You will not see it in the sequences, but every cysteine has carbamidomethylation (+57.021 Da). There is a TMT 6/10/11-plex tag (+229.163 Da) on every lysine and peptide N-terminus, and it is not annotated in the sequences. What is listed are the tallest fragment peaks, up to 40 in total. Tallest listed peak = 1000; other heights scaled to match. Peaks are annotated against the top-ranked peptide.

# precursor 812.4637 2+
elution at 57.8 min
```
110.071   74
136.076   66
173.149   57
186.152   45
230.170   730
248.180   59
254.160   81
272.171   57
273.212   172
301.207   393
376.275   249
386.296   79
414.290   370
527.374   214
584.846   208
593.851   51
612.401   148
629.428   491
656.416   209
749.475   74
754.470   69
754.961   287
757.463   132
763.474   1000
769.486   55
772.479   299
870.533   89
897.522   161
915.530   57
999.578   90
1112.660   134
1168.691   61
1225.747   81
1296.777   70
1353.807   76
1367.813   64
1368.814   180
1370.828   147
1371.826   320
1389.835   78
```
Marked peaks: y1 at 376.28, y3 at 629.43, b1 at 301.21, b2 at 414.29, b3 at 527.37, b4 at 656.42, b5 at 757.46, y3-NH3 at 612.40, y5-H3PO4 at 769.49, y6-H3PO4 at 870.53, y7-H3PO4 at 999.58, y8-H3PO4 at 1112.66, y9-H3PO4 at 1225.75, b7-H3PO4 at 897.52, a1 at 273.21, a2 at 386.30, precursor-H3PO4++ at 763.47, internal PR at 254.16, whole tag at 230.17
Best match: ALLETAS(ph)PRK
Posterior probability: 99%
Runners-up: nothing close
PTMs: phosphorylation on S7 | Precursor mass error: -2.1 ppm | Matched intensity: 67% | Backbone bonds with an ion: 7 of 9 | Protein's organism: Homo sapiens | Measured neutral mass: 1622.913 Da | Order taken from the database: A6-S7, P8-R9

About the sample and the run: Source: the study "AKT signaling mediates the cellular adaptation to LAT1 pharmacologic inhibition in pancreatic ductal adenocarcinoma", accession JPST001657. Sample: Homo sapiens. Digestion: trypsin. Acquisition was done on Q Exactive.